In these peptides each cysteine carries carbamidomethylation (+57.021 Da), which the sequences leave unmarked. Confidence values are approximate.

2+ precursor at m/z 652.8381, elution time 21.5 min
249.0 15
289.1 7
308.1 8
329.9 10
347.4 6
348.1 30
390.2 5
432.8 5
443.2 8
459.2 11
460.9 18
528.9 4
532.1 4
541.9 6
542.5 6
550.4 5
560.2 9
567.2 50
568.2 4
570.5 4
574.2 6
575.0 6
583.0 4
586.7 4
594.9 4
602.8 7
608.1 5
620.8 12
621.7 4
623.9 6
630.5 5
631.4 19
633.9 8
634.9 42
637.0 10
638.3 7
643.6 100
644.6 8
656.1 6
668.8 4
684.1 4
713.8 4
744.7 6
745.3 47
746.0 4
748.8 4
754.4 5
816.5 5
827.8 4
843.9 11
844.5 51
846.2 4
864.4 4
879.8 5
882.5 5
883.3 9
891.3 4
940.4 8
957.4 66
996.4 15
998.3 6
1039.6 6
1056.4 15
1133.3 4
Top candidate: M[+15.9949]TVIVNGDGLGGR
How sure: 99%
Other candidates: none in contention
PTMs: oxidation on M1
Elemental formula: C53H93N17O19S
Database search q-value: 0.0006
Precursor neutral mass: 1303.662 Da
Order not shown by the fragments: M1-T2, G9-L10, G11-R13
Fragment assignments: 249.0 b2, 289.1 y3, 329.9 b3-H2O, 348.1 b3, 443.2 b4-H2O, 459.2 y5, 460.9 b4, 532.1 a5, 560.2 b5, 574.2 y6, 631.4 y7, 643.6 p-H2O++, 745.3 y8, 844.5 y9, 846.2 b8, 940.4 y10-NH3, 957.4 y10, 998.3 b10-H2O, 1039.6 y11-NH3, 1056.4 y11 or b11-NH3

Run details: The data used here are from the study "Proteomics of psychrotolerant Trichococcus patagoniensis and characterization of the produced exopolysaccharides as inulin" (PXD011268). This one is from Trichococcus patagoniensis. The sample: strain: DSM 18806T; material: cells; treatment: growth at 30 °C; extract: French press lysate, in-gel tryptic digest; fraction: gel slice c. Cleaved with trypsin. How were the spectra acquired? On LTQ Orbitrap, using CID. Fragment masses are of low resolution, good to about 0.5 m/z.